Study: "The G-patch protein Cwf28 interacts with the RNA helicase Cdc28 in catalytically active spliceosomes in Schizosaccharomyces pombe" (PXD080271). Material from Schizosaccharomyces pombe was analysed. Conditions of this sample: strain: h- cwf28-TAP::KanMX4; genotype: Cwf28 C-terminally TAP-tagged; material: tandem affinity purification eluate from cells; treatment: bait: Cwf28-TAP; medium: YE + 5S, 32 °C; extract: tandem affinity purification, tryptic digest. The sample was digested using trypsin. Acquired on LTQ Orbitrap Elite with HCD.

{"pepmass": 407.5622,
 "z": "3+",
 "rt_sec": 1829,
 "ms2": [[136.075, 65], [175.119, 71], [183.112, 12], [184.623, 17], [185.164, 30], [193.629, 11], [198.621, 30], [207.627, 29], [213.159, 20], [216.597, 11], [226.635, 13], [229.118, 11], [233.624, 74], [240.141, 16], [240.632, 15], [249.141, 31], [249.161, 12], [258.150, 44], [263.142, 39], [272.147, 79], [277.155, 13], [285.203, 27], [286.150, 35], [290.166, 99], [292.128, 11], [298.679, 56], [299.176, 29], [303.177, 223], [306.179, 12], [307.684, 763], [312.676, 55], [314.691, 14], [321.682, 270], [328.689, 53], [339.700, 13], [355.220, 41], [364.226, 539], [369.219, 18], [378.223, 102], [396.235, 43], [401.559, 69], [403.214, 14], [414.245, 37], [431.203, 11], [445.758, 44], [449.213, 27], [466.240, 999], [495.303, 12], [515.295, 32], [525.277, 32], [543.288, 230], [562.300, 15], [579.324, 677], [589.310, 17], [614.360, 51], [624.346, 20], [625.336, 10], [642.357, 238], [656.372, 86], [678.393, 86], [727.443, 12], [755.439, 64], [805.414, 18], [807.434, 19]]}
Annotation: 175.119 y_1 +R | 303.177 y_2 +Q | 466.240 y_3 +Y | 233.624 y_3^2+ | 579.324 y_4 +L | 290.166 y_4^2+ | 678.393 y_5 +V | 339.700 y_5^2+ | 807.434 y_6 +E | 285.203 b_2 +RK | 414.245 b_3 +E | 207.627 b_3^2+ | 543.288 b_4 +E | 272.147 b_4^2+ | 642.357 b_5 +V | 321.682 b_5^2+ | 755.439 b_6 +L | 378.223 b_6^2+ | 286.150 y_2-NH3 | 449.213 y_3-NH3 | 562.300 y_4-NH3 | 396.235 b_3-H2O | 198.621 b_3-H2O^2+ | 525.277 b_4-H2O | 263.142 b_4-H2O^2+ | 624.346 b_5-H2O | 625.336 b_5-NH3 | 312.676 b_5-H2O^2+ | 369.219 b_6-H2O^2+ | 515.295 a_4 | 614.360 a_5 | 727.443 a_6 | 401.559 precursor-H2O^3+ | 185.164 internal VL-CO | 213.159 internal VL | 229.118 internal EV | 249.161 internal LY-CO | 277.155 internal LY | 292.128 internal YQ | 136.075 imm Y
Sequence: RKEEVLYQR (99%)
Calculated monoisotopic mass: 1219.6673 Da; Precursor error: -2.1 ppm; Bond coverage: 7 of 8; Species: Schizosaccharomyces pombe